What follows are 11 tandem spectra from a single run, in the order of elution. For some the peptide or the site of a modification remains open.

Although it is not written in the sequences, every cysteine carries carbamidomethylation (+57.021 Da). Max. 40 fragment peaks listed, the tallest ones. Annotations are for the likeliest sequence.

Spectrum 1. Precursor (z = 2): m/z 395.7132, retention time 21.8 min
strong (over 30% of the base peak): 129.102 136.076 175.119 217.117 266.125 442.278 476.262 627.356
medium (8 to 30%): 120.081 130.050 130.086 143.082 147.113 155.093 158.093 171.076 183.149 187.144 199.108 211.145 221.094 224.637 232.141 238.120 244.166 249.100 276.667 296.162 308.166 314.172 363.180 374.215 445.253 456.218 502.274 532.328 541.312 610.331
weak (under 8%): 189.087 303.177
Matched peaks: 175.12 = y1, 232.14 = y2, 442.28 = y4, 627.36 = y6, 221.09 = b2, 158.09 = y1-17, 610.33 = y6-17, 136.08 = immonium Y
Leading candidate: YGQPLGR
Match confidence: 0.98
Chemical formula: C35H55N11O10
Calculated monoisotopic mass: 789.4133 Da
Explained intensity: 37%
Bonds covered: 5 of 6
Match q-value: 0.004
Precursor neutral mass: 789.412 Da
Termini: one end was not made by the enzyme

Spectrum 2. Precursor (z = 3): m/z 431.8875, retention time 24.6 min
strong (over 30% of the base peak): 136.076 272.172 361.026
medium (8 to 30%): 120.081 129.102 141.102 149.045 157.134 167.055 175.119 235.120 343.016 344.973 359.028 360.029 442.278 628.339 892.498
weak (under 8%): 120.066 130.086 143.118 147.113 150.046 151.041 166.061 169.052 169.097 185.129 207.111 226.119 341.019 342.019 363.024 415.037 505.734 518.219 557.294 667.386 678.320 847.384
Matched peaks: 175.12 = y1, 847.38 = y7, 505.73 = y8^2, 185.13 = b2, 157.13 = a2, 136.08 = immonium Y
Leading candidate: IAVYGEDNEKR
Match confidence: 0.60
Precursor neutral mass: 1292.641 Da

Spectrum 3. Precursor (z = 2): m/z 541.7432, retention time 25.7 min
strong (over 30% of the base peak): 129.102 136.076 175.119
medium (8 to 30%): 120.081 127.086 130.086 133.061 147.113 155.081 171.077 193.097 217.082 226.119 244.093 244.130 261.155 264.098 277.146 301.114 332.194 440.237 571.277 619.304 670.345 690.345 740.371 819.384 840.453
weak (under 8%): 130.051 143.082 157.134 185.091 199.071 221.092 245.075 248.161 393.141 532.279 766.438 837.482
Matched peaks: 147.11 = y1, 261.16 = y2, 332.19 = y3, 619.30 = y6, 690.35 = y7, 819.38 = y8, 264.10 = b2, 393.14 = b3, 129.10 = y1-18, 130.09 = y1-17, 244.13 = y2-17, 136.08 = immonium Y
Leading candidate: [+43.0058]-GYEASAEANK
Match confidence: 0.85
Chemical formula: C44H67N13O19
Calculated monoisotopic mass: 1081.4676 Da
Explained intensity: 45%
Bonds covered: 6 of 9
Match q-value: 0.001
Precursor neutral mass: 1081.472 Da

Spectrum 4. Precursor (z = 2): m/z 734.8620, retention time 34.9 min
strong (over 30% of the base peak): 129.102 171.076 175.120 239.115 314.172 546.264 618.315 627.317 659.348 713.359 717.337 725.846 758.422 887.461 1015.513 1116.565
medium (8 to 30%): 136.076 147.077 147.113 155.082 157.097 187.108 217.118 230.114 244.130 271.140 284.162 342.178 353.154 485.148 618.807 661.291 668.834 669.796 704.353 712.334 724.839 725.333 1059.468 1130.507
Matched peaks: 175.12 = y1, 546.26 = y5, 659.35 = y6, 758.42 = y7, 887.46 = y8, 1015.51 = y9, 1116.57 = y10, 627.32 = y11^2, 353.15 = b3, 618.32 = y11-18^2, 618.81 = y11-17^2, 668.83 = y12-18^2, 230.11 = internal TQ, 239.12 = internal TH
Leading candidate: [+43.0058]-ATHTQEVLGEQGR
Match confidence: 0.55
Precursor neutral mass: 1467.709 Da

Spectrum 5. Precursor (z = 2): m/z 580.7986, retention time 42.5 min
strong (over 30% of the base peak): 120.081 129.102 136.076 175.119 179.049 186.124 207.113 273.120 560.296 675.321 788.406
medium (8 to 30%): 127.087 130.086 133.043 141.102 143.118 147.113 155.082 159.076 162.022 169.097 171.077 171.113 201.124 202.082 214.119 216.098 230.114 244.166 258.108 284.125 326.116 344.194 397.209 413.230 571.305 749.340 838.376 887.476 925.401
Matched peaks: 175.12 = y1, 413.23 = y3, 560.30 = y4, 675.32 = y5, 788.41 = y6, 887.48 = y7, 159.08 = b2, 273.12 = b3, 120.08 = immonium F
Leading candidate: ASNVLDFHTR picked at isotope +1
Match confidence: 0.99
Chemical formula: C50H78N16O16
Calculated monoisotopic mass: 1158.5782 Da
Explained intensity: 35%
Bonds covered: 7 of 9
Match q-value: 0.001
From protein: Osmotic growth protein (OSM2, A0ABP0APL0)
Precursor neutral mass: 1159.583 Da (M+1 peak)

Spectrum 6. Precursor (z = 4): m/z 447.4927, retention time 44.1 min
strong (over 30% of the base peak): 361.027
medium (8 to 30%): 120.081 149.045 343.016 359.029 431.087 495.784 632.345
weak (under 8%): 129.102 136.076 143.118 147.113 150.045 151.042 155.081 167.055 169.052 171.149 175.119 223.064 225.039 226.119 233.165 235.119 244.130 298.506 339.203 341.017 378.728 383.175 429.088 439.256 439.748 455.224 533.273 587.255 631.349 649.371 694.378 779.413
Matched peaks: 175.12 = y1, 378.73 = y7^2, 298.51 = y8^3, 495.78 = y9^2, 587.26 = b5, 120.08 = immonium F
Leading candidate: [+43.0058]-TGHFTPIPHGSAPLRR
Match confidence: 0.35
Precursor neutral mass: 1785.942 Da

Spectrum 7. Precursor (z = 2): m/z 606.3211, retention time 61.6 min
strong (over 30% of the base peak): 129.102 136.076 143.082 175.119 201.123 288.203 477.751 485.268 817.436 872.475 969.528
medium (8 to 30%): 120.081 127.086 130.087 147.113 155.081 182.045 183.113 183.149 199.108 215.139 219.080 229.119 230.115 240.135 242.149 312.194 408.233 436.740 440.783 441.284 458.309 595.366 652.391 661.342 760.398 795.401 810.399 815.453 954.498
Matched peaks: 175.12 = y1, 288.20 = y2, 661.34 = y5, 817.44 = y7, 954.50 = y8, 477.75 = y8^2, 810.40 = b7, 240.14 = b2-18
Leading candidate: [+43.0058]-TLHGVMQNIR
Match confidence: 0.75
Precursor neutral mass: 1210.628 Da

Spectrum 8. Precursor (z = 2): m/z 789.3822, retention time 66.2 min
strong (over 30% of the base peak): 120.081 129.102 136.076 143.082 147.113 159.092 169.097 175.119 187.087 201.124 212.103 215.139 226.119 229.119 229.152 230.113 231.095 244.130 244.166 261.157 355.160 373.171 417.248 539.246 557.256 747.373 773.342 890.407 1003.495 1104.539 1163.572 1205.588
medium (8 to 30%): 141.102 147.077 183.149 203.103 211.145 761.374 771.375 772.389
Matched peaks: 147.11 = y1, 261.16 = y2, 761.37 = y6, 890.41 = y7, 1003.50 = y8, 1104.54 = y9, 1205.59 = y10, 143.08 = b1, 244.13 = b2, 373.17 = b3, 129.10 = y1-18, 226.12 = b2-18, 355.16 = b3-18, 557.26 = b5-18
Leading candidate: [+43.0058]-VTETTIEEEELNK
Match confidence: 0.90
Chemical formula: C65H108N16O29
Calculated monoisotopic mass: 1576.7468 Da
Explained intensity: 39%
Bonds covered: 9 of 12
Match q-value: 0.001
From protein: Hsp90 chaperone hsp82 (HSP82, A0ABP0CBH1)
Precursor neutral mass: 1576.750 Da

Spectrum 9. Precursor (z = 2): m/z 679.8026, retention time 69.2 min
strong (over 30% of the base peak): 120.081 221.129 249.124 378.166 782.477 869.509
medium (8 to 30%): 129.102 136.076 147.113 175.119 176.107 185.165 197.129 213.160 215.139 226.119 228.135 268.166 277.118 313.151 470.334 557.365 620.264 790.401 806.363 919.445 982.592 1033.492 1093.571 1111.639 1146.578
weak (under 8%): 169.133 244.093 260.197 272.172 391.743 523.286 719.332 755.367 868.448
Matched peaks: none
Leading candidate: no reliable match
Precursor neutral mass: 1357.591 Da

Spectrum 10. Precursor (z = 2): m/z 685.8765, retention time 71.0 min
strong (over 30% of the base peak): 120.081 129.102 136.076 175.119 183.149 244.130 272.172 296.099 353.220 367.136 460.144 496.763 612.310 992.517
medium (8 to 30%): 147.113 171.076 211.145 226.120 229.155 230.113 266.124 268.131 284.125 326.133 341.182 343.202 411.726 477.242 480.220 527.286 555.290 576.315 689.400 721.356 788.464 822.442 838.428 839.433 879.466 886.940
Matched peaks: none
Leading candidate: no confident match
Precursor neutral mass: 1369.738 Da

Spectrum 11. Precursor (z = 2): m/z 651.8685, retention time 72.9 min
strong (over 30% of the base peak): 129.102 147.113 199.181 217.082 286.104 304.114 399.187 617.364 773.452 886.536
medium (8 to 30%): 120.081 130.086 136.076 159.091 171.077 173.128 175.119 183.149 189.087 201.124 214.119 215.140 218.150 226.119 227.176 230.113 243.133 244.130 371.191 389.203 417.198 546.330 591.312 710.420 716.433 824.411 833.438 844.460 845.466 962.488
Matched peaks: 147.11 = y1, 591.31 = y6, 833.44 = y8, 962.49 = y9, 227.18 = b2, 129.10 = y1-18, 130.09 = y1-17, 199.18 = a2
Leading candidate: LLIEELTSAQGK picked at isotope +1
Match confidence: 0.80
Precursor neutral mass: 1301.722 Da (M+1 peak)

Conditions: Organism(s): Sporothrix sp. Digestion protease: trypsin. Instrument: Orbitrap Exploris 480; fragmentation: HCD.